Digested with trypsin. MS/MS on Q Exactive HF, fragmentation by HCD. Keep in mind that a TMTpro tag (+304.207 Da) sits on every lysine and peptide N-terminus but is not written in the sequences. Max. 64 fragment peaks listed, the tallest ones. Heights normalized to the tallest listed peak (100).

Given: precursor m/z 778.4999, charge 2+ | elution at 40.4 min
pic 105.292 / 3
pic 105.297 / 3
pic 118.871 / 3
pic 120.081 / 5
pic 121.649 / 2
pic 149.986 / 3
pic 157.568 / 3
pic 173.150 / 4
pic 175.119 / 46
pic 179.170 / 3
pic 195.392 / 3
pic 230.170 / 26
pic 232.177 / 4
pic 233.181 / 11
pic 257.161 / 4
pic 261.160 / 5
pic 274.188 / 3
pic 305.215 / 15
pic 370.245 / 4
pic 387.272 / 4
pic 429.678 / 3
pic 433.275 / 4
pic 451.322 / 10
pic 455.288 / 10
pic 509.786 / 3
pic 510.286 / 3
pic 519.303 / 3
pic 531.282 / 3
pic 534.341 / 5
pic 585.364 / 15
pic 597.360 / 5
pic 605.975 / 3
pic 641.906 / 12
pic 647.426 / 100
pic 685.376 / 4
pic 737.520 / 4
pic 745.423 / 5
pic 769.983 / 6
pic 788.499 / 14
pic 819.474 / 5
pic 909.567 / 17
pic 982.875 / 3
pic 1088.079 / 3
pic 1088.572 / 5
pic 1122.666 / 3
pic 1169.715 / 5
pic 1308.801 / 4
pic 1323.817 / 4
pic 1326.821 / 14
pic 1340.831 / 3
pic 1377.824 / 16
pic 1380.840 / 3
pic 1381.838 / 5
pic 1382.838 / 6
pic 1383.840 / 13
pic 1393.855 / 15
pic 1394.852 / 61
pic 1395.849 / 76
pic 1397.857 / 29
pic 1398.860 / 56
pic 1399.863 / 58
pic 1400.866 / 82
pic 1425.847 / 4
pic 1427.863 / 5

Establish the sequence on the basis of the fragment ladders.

For the precursor at m/z 778.4999 in charge state 2+, the neutral mass is 1554.985 Da.

Reading the y ions from the C-terminus, with water plus a proton (19.018) as the start:
y1 175.119: +156.101 = R
y2 274.188: +99.069 = V
y3 387.272: +113.084 = L/I
y4 534.341: +147.069 = F
y5 647.426: +113.085 = L/I
y7 819.474: +172.048 = possibly D + G
Subtracting the last y ion from MH+: 736.52 = K(+304.21) with the terminal +304.21

b series from the N-terminal end, starting value H+ (1.007):
b1 737.520: +736.513 = K(+304.21) with the terminal +304.21
b3 909.567: +172.047 = possibly D + G
b5 1169.715: +260.148 = possibly F + L/I
Final b -> MH+ less water: 368.27 = a gap (residues unknown)

Result: K(172.047 Da)LFLVR, incomplete where a mass is shown. Any L could be I.

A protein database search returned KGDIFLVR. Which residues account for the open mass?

- GD: calculated 172.048, observed 172.047
The peptide's calculated mass is 1554.974 Da.

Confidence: 99%
Fragment ions:
m/z 175.12: y1
m/z 274.19: y2
m/z 387.27: y3
m/z 534.34: y4
m/z 647.43: y5
m/z 819.47: y7
m/z 737.52: b1
m/z 909.57: b3
m/z 1169.72: b5
m/z 585.36: b5(2+)
m/z 641.91: b6(2+)
m/z 257.16: y2-17
m/z 370.25: y3-17
m/z 745.42: y6-17
m/z 769.98: p-17(2+)
m/z 120.08: imm. F
m/z 305.22: tag ion